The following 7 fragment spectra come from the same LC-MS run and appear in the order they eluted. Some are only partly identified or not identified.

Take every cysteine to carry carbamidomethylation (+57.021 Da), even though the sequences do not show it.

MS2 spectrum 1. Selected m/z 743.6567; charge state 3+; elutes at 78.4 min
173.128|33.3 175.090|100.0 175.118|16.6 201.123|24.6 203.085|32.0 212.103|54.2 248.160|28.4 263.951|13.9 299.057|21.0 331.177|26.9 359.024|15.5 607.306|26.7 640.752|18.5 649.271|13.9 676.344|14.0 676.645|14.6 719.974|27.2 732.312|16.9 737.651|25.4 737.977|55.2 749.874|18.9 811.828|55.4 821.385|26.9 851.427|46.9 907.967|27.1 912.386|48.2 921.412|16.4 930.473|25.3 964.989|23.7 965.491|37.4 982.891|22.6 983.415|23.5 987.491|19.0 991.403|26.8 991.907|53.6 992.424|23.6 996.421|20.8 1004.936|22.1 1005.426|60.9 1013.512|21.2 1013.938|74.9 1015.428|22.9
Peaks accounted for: -
Peptide call: none found

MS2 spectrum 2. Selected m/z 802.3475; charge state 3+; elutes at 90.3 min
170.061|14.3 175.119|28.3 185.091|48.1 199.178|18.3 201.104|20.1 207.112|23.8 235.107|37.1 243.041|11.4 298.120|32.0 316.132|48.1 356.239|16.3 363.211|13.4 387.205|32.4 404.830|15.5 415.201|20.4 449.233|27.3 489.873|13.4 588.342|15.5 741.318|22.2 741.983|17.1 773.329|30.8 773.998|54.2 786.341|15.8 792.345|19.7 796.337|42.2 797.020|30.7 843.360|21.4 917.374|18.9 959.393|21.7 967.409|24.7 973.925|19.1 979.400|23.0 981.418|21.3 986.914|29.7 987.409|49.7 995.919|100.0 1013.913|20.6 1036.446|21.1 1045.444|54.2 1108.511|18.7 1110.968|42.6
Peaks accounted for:
| m/z | ion |
|---|---|
| 449.233 | y5 |
| 843.360 | y17 2+ |
| 967.409 | y19 2+ |
| 995.919 | y20 2+ |
| 1045.444 | y21 2+ |
| 1110.968 | y22 2+ |
| 185.091 | b2 |
| 316.132 | b3 |
| 415.201 | b4 |
| 986.914 | y20-H2O 2+ |
| 987.409 | y20-NH3 2+ |
| 1036.446 | y21-H2O 2+ |
| 298.120 | b3-H2O |
| 387.205 | a4 |
| 796.337 | precursor-H2O 3+ |
| 207.112 | internal AY-CO |
| 235.107 | internal AY |
Peptide call: SPMVGTFYSSSSPEAGAYVSAGSK with a calcium ion in place of two protons (+37.947 Da) (unlocalised)
How sure: low

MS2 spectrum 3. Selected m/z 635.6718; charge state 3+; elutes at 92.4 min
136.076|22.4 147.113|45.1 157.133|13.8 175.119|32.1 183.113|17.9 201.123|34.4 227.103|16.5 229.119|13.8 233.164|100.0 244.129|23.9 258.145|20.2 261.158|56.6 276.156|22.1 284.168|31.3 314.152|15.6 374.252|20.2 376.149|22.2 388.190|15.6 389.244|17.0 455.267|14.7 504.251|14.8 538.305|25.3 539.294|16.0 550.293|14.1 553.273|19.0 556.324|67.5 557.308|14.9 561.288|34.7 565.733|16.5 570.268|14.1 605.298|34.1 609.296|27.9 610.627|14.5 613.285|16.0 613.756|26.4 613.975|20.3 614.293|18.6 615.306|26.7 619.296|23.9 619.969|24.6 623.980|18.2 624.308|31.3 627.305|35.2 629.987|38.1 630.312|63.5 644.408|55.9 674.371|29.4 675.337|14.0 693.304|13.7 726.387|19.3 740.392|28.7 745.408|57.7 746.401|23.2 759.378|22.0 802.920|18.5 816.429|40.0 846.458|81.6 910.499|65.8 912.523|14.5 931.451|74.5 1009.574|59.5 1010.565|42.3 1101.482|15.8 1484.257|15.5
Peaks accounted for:
| m/z | ion |
|---|---|
| 147.113 | y1 |
| 276.156 | y2 |
| 389.244 | y3 |
| 561.288 | y5 |
| 674.371 | y6 |
| 745.408 | y7 |
| 846.458 | y8 |
| 816.429 | b7 |
| 931.451 | b8 |
| 258.145 | y2-H2O |
| 455.267 | b4-H2O |
| 538.305 | b5-H2O |
| 376.149 | internal PYD |
| 605.298 | internal PYDKT |
| 136.076 | Imm-Y |
Peptide call: M[+15.9949]LVIT[-18.0106]PYDKTAIGDIEK
How sure: low
Close rivals: M[+15.9949]LVITPYD[-18.0106]KTAIGDIEK - very low

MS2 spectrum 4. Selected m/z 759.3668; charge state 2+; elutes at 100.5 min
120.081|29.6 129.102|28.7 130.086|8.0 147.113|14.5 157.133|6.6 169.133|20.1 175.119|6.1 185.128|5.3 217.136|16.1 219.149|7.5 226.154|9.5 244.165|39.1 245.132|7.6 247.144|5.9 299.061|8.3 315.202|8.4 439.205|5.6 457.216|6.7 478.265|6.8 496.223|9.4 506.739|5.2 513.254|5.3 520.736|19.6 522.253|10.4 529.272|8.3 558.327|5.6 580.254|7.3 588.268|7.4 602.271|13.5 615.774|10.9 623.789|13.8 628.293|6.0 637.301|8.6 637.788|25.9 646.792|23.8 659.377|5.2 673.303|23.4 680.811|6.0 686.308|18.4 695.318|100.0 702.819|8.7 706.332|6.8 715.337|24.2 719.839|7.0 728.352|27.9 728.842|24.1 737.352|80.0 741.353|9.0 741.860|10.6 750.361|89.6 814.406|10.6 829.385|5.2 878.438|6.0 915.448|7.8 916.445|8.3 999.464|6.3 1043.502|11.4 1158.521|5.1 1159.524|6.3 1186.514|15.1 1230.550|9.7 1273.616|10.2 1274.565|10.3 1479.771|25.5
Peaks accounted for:
| m/z | ion |
|---|---|
| 147.113 | y1 |
| 244.165 | y2 |
| 315.202 | y3 |
| 478.265 | y4 |
| 829.385 | y7 |
| 1043.502 | y9 |
| 522.253 | y9 2+ |
| 637.301 | y11 2+ |
| 702.819 | y12 2+ |
| 245.132 | b2 |
| 1274.565 | b11 |
| 129.102 | y1-H2O |
| 130.086 | y1-NH3 |
| 226.154 | y2-H2O |
| 513.254 | y9-H2O 2+ |
| 628.293 | y11-H2O 2+ |
| 457.216 | b4-H2O |
| 217.136 | a2 |
| 750.361 | precursor-H2O 2+ |
Peptide call: LMTETLALEYAPK with a calcium ion in place of two protons (+37.947 Da) (unlocalised)
How sure: fairly high
Source protein: Glucose-1-dehydrogenase (BATR1942_20675, A0ABM5M4J9) | Species: Bacillus atrophaeus

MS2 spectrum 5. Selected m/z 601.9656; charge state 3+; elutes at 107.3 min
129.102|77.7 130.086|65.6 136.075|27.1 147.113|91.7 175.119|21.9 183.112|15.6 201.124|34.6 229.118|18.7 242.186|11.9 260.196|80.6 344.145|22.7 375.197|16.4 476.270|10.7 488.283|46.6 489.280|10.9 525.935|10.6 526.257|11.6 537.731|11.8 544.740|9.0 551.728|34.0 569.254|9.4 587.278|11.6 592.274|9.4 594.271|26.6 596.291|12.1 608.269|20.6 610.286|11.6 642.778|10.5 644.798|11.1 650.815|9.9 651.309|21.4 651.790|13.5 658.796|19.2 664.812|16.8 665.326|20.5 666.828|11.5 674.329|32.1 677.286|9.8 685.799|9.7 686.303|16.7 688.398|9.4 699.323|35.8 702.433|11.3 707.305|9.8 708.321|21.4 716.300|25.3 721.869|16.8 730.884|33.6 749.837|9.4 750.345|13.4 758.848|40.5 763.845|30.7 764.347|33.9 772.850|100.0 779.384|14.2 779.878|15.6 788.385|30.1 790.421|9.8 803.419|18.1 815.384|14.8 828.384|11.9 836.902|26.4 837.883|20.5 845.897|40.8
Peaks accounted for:
| m/z | ion |
|---|---|
| 147.113 | y1 |
| 260.196 | y2 |
| 476.270 | y4 |
| 702.433 | y6 |
| 674.329 | y12 2+ |
| 730.884 | y13 2+ |
| 788.385 | y14 2+ |
| 845.897 | y15 2+ |
| 229.118 | b2 |
| 344.145 | b3 |
| 651.309 | b6 |
| 551.728 | b10 2+ |
| 608.269 | b11 2+ |
| 664.812 | b12 2+ |
| 708.321 | b13 2+ |
| 772.850 | b14 2+ |
| 129.102 | y1-H2O |
| 130.086 | y1-NH3 |
| 242.186 | y2-H2O |
| 665.326 | y12-H2O 2+ |
| 721.869 | y13-H2O 2+ |
| 779.384 | y14-H2O 2+ |
| 779.878 | y14-NH3 2+ |
| 836.902 | y15-H2O 2+ |
| 699.323 | b13-H2O 2+ |
| 763.845 | b14-H2O 2+ |
| 201.124 | a2 |
| 596.291 | precursor-NH3 3+ |
| 764.347 | b14-H2O 2+ iso1 |
Peptide call: LDDIGHNGLELISEIK plus a calcium ion in place of two protons (+37.947 Da), site not determined
How sure: fairly high
Source protein: Probable transaldolase (tal, A0ABM5M2D4) | Species: Bacillus atrophaeus

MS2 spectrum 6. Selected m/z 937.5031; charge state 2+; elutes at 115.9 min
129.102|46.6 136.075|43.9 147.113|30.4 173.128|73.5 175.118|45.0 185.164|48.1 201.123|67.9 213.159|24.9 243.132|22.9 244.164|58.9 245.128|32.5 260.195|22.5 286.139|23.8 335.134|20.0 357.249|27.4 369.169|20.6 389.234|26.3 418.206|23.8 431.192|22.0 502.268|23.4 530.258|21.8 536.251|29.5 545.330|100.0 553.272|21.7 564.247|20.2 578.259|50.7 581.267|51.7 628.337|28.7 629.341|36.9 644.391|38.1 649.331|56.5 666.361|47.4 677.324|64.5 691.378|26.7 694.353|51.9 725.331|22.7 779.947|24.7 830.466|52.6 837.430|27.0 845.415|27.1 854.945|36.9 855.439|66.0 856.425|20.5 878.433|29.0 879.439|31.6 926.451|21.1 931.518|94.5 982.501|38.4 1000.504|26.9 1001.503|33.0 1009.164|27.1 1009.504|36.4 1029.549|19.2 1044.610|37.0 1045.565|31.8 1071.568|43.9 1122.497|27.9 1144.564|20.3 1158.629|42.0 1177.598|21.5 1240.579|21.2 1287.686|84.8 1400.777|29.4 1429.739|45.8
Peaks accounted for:
| m/z | ion |
|---|---|
| 147.113 | y1 |
| 260.195 | y2 |
| 389.234 | y3 |
| 545.330 | y5 |
| 644.391 | y6 |
| 830.466 | y7 |
| 931.518 | y8 |
| 1044.610 | y9 |
| 1158.629 | y10 |
| 1287.686 | y11 |
| 1400.777 | y12 |
| 837.430 | y15 2+ |
| 201.123 | b2 |
| 129.102 | y1-H2O |
| 926.451 | b9-NH3 |
| 173.128 | a2 |
| 286.139 | internal N[+0.9840]GI |
Peptide call: SLTN[+0.9840]GIENITWVGVELK
How sure: fairly high
Calculated monoisotopic mass: 1872.9833 Da | Mass error: +4.5 ppm | Source protein: Sporulation protein (BATR1942_10985, A0ABM5LZ49) | Species: Bacillus atrophaeus

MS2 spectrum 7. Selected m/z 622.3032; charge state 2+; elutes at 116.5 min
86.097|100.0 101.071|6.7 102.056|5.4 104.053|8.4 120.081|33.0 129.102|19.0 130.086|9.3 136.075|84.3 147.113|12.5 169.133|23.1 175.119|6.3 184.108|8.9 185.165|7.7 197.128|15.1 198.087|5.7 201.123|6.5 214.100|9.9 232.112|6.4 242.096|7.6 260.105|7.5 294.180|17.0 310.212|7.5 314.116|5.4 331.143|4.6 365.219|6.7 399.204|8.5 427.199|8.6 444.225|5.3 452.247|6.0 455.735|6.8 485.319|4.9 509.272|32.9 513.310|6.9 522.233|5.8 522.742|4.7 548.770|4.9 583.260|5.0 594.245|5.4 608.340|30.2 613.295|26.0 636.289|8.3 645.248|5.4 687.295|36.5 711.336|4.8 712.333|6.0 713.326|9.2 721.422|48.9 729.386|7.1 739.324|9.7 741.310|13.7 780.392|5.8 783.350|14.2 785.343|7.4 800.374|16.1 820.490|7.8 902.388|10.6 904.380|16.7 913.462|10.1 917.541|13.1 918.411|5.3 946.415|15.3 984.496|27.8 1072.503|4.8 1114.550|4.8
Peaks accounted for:
| m/z | ion |
|---|---|
| 687.295 | y6 |
| 800.374 | y7 |
| 913.462 | y8 |
| 984.496 | y9 |
| 260.105 | b2 |
| 331.143 | b3 |
| 444.225 | b4 |
| 242.096 | b2-H2O |
| 314.116 | b3-NH3 |
| 427.199 | b4-NH3 |
| 101.071 | a1 |
| 232.112 | a2 |
| 613.295 | precursor-H2O 2+ |
| 201.123 | internal VT |
| 86.097 | Imm-L/I |
| 104.053 | Imm-M |
| 136.075 | Imm-Y |
Peptide call: QMALLPYVTGE with a sodium ion in place of a proton (+21.982 Da); the site is not settled
How sure: very low

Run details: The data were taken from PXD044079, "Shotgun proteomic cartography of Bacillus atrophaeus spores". The sample derives from Bacillus atrophaeus ATCC 9372. Sample conditions: strain: ATCC 9372; material: spores; extract: SDS-PAGE single band, trypsin digest. Digestion was done with trypsin. Note that the instrument was Q Exactive HF.